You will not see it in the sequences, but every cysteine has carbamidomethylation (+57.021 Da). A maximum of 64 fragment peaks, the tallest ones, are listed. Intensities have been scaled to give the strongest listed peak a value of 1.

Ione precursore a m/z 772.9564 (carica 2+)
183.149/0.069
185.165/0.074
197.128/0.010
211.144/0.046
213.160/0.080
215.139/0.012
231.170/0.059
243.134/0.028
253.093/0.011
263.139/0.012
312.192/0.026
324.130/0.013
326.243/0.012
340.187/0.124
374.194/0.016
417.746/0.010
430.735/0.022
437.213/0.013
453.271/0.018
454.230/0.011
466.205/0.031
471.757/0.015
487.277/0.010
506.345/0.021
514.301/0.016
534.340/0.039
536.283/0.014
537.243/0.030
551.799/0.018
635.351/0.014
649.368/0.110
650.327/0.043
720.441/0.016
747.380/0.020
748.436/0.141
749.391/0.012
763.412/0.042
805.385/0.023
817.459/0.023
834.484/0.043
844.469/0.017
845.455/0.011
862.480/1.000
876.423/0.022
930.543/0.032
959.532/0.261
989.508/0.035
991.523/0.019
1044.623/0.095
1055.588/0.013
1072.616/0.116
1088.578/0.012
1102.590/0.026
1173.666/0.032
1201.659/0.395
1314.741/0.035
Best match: VLIAHDVNPLEIVL, probability 99%
Molecular formula: C72H121N17O20; Theoretical neutral mass: 1543.8974 Da; Intensity explained: 85%; Backbone bonds with an ion: 10 of 13; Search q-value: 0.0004; Neutral mass: 1543.898 Da; Residues whose order the peaks leave open: V1-L2, A4-H5, V13-L14
Peak annotations: 231.170: y2; 213.160: b2; 326.243: b3; 534.340: b5; 649.368: b6; 748.436: b7; 862.480: b8; 959.532: b9; 1072.616: b10; 1201.659: b11; 1314.741: b12; 844.469: b8-H2O; 845.455: b8-NH3; 471.757: b9-NH3²⁺; 1055.588: b10-NH3; 185.165: a2; 506.345: a5; 720.441: a7; 834.484: a8; 1044.623: a10; 1173.666: a11; 183.149: int PL-CO; 211.144: int PL; 215.139: int LE-CO; 243.134: int LE; 253.093: int HD; 324.130: int AHD; 340.187: int PLE; 437.213: int IAHD; 453.271: int PLEI; 454.230: int NPLE; 466.205: int HDVN

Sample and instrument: The sample is from Caenorhabditis elegans. Experimental condition: strain: syp-4::ha(ie29); gfp::cosa-1(meIs8); genotype: HA-tagged SYP-4, GFP-tagged COSA-1; material: meiotic nuclei from germline; time: young adult (48 hours after L1); medium: peptone-enriched nematode growth medium with E. coli OP50; treatment: bait: anti-HA antibody (SYP-4::HA); extract: anti-HA immunoprecipitation, in-gel digestion. The enzyme used for digestion was chymotrypsin.